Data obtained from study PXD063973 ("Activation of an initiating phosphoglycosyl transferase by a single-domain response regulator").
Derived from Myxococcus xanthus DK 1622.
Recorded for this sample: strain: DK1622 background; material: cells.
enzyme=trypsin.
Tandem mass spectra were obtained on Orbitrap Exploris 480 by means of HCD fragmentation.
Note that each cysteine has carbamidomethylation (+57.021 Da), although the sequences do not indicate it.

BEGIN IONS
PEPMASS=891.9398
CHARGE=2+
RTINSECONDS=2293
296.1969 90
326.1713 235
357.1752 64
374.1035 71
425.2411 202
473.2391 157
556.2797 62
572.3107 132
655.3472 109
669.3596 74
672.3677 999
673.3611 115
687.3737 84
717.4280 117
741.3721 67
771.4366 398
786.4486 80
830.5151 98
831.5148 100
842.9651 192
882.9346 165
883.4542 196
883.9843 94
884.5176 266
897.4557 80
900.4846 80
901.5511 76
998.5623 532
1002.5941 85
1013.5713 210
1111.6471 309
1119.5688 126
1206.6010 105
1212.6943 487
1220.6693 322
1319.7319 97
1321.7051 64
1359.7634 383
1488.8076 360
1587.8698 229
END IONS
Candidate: QM(+15.99)DATPLLDYFSPLR
Probability correct: 0.60
Could also be: anything else (0.40)
Observed mass: 1781.865 Da
Annotated peaks:
897.4557 y7
1220.6693 y10
1321.7051 y11
374.1035 b3-NH3
882.9346 parent-H2O 2+
Apparently also in the isolation window: VPVEFTLNLVPESLAR (2+), giving b3 296.1969, b4 425.2411, b5 572.3107, y6 672.3677, y7 771.4366, y8 884.5176, b8 900.4846, y9 998.5623, b9 1013.5713, y10 1111.6471, y11 1212.6943, y12 1359.7634, y13 1488.8076, y14 1587.8698